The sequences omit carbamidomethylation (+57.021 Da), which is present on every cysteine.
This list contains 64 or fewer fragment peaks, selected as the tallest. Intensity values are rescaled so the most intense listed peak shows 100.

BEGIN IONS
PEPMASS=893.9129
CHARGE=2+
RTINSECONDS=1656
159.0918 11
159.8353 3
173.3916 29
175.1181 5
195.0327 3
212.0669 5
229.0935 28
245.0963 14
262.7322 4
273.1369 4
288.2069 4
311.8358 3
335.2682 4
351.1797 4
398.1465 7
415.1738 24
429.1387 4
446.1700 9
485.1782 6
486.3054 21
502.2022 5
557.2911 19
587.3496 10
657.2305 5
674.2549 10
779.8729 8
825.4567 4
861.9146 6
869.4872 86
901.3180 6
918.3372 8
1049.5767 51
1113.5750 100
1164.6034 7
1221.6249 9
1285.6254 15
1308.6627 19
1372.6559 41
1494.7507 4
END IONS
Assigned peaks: 175.12 y1 +R | 288.21 y2 +L | 486.31 y4 +PT | 587.35 y5 +T | 869.49 y9 | 1113.58 y11 +PM(ox) | 557.29 y11^2 | 1285.63 y13 +GD | 1372.66 y14 +S | 779.87 y15^2 +W | 229.09 b2 +NN | 415.17 b3 +W | 502.20 b4 +S | 674.25 b6 +GD | 918.34 b8 +PM(ox) | 1049.58 y11-64 | 1164.60 y12-64 | 1221.62 y13-64 | 1308.66 y14-64 | 212.07 b2-17 | 398.15 b3-17 | 485.18 b4-17 | 657.23 b6-17 | 901.32 b8-17 | 861.91 precursor-64^2 | 245.10 PM(ox) internal | 446.17 WSGD internal | 159.09 imm. W
Possible sequences:
1. NNWSGDPM(ox)PGGATPTLR: high
Molecular formula: C75H115N23O26S; Intensity explained: 89%; Backbone bonds with an ion: 9 of 16; Source protein: LysM domain protein (FEAC_27610, A0A0D8FQV6); Neutral mass: 1785.811 Da; Order not shown by the fragments: G5-D6, P7-M8, P9-A12, P14-T15

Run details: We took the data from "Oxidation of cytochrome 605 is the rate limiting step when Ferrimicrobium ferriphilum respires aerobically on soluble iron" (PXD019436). Sample from Ferrimicrobium acidiphilum DSM 19497. Sample conditions: run type: fraction series; strain: DSM 19497; material: cells; fraction: basic reverse phase fraction 06. enzyme=trypsin. Acquisition: HCD on Orbitrap Fusion.